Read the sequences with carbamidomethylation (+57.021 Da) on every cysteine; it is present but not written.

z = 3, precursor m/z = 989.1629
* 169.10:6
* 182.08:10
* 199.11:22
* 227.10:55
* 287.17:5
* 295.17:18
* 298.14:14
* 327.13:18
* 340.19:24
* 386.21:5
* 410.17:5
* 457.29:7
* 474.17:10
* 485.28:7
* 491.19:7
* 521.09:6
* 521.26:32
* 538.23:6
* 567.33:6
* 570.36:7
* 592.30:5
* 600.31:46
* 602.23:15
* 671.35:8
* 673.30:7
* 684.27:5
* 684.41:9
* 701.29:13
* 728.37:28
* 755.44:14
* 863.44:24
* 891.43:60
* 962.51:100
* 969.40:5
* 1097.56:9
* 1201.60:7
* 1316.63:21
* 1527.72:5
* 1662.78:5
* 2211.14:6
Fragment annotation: y1 182.08; y2 295.17; y4 521.26; y5 592.30; b4 386.21; b5 485.28; b6 600.31; b7 671.35; b8 728.37; b9 891.43; b12 1201.60; b13 1316.63; b15-CH4SO 1527.72; a5 457.29; a9 863.44; int(TGK) 287.17; int(APE) 298.14; int(PND) 327.13; int(PEL) 340.19; int(PNDM[Oxidation]) 474.17; int(PNDM[Oxidation]Q) 602.23; int(PNDM[Oxidation]QV) 701.29
Peptide candidates:
- SRAAVDAGYVPNDM[Oxidation]QVGQTGKIVAPELY 0.90
Modifications: oxidation on M14 | Backbone bonds with an ion: 12 of 27 | Taxon: Caenorhabditis elegans | Specificity: one end was not made by the enzyme | Stretches of unproven order: S1-A4, V10-N12, M14-V23, P25-E26

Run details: Sample origin: Caenorhabditis elegans. Sample details: strain: syp-4::ha(ie29); gfp::cosa-1(meIs8); genotype: HA-tagged SYP-4, GFP-tagged COSA-1; material: meiotic nuclei from germline; time: young adult (48 hours after L1); medium: peptone-enriched nematode growth medium with E. coli OP50; treatment: bait: anti-HA antibody (SYP-4::HA); extract: anti-HA immunoprecipitation, in-gel digestion. Cleaved with chymotrypsin.